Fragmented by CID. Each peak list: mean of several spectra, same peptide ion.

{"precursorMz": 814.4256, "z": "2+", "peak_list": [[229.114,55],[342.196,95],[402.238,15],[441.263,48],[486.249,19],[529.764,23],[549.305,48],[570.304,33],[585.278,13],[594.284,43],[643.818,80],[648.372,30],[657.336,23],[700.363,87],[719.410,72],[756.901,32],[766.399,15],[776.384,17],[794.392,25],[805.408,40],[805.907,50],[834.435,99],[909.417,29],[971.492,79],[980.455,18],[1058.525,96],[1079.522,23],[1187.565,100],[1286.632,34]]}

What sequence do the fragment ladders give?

Neutral mass 1626.837 Da (precursor m/z 814.4256, 2+).

Take water plus a proton (19.018) as the start and read the y series from the C-terminus:
y 402.238: +383.220 = unidentified residues
y 549.305: +147.067 = F
y 648.372: +99.067 = V
y 719.410: +71.038 = A
y 834.435: +115.025 = D
y 971.492: +137.057 = H
y 1058.525: +87.033 = S
y 1187.565: +129.040 = E
y 1286.632: +99.067 = V
Going from the last y ion to the whole peptide (MH+): 341.21 = unidentified residues

We read the b series from the N-terminus, starting from a proton (1.007):
b2 229.114: +228.107 = a gap that fits D + L/I, or E + V, or M + P (order open)
b3 342.196: +113.082 = L/I
b4 441.263: +99.067 = V
b5 570.304: +129.041 = E
b6 657.336: +87.032 = S
b7 794.392: +137.056 = H
b8 909.417: +115.025 = D
b9 980.455: +71.038 = A
b10 1079.522: +99.067 = V

What the steps support is [gap 228.107]LVESHDAVF[gap 383.220]; they leave the rest open. Read L as L or I.

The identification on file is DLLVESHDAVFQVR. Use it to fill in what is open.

Gap 228.107 -> DL (228.111)
Gap 383.220 -> QVR (383.228)
Peptide mass: 1626.837 Da (calculated).

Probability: 99%
Marked peaks: 402.238: y3; 549.305: y4; 648.372: y5; 719.410: y6; 834.435: y7; 971.492: y8; 486.249: y8^2; 1058.525: y9; 529.764: y9^2; 1187.565: y10; 594.284: y10^2; 1286.632: y11; 643.818: y11^2; 700.363: y12^2; 756.901: y13^2; 229.114: b2; 342.196: b3; 441.263: b4; 570.304: b5; 657.336: b6; 794.392: b7; 909.417: b8; 980.455: b9; 1079.522: b10; 585.278: y10-H2O^2; 776.384: b7-H2O; 766.399: a7; 805.408: precursor-H2O^2; 805.907: precursor-NH3^2